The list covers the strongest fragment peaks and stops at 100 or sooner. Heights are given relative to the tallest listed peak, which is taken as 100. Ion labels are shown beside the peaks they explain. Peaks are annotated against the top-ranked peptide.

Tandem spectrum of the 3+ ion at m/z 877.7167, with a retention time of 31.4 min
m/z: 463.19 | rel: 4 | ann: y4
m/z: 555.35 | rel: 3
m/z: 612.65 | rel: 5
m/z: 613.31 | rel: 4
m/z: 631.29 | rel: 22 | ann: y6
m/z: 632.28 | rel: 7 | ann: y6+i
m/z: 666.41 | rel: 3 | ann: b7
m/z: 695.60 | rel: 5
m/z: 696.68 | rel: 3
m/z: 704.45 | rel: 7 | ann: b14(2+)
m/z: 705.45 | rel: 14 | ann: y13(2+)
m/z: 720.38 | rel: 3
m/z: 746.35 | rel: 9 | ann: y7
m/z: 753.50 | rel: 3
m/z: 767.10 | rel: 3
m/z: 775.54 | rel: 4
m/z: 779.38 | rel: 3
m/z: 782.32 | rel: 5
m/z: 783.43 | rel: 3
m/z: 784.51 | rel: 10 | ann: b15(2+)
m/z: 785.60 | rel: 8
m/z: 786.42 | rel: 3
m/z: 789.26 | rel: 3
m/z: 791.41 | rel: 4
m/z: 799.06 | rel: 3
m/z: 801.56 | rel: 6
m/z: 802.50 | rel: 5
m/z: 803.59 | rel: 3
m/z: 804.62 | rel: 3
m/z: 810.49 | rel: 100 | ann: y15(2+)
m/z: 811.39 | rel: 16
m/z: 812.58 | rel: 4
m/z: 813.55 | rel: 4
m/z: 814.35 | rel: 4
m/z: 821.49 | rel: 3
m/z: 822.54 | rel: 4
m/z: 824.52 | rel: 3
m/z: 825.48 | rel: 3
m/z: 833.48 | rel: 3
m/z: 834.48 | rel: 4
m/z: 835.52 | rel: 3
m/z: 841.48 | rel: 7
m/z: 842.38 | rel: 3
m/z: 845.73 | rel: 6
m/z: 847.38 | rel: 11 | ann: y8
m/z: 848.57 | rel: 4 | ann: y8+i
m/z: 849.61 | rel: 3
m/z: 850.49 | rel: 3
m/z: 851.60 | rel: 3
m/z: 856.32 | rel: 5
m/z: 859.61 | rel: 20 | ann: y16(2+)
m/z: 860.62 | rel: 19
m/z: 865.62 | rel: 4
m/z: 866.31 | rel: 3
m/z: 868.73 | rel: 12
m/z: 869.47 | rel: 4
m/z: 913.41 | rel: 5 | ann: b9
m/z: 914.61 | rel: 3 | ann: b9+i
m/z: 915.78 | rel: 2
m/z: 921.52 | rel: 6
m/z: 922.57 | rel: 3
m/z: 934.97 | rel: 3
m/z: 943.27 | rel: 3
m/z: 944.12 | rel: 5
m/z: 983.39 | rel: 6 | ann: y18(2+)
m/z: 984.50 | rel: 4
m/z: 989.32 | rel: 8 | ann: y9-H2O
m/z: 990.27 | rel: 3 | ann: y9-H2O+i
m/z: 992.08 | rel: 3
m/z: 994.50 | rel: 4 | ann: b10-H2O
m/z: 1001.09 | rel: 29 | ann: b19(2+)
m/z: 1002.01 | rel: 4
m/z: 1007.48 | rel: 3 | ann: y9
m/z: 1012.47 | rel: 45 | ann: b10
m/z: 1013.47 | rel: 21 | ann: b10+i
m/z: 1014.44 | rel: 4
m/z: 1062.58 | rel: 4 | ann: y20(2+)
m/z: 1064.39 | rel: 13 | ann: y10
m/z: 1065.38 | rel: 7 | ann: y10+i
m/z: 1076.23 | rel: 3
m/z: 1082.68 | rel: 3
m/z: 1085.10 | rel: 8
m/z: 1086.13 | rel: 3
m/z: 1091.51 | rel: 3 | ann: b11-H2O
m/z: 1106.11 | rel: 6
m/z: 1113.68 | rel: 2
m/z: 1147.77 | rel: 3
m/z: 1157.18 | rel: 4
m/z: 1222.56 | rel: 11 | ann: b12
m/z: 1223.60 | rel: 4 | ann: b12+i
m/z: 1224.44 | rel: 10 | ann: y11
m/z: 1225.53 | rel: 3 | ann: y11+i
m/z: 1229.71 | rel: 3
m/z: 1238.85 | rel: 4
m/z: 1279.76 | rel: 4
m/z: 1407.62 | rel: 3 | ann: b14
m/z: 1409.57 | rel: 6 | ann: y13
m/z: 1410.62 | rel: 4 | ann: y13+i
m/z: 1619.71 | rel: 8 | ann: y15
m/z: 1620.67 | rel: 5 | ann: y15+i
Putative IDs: {"GHILSGTSC(cam)VPLGQC(cam)GC(cam)TDPAGSYH": 0.99}
Chemical formula: C108H167N33O38S3; Calculated mass: 2630.1312 Da; Precursor mass error: -1.1 ppm; Share of listed intensity explained: 60%; Cleavages seen: 12 of 24; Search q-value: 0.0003; Neutral mass: 2630.128 Da; Order taken from the database: G1-S5, G6-T7, S8-C9, P11-L12, G13-Q14, P20-A21, G22-H25

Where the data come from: Sample details: run type: standard; material: synthetic tryptic peptide pool. The measurements used Orbitrap Fusion ETD as the mass spectrometer and CID for fragmentation. MS2 resolution: low (0.5 m/z tolerance). The sample consists of synthetic peptides.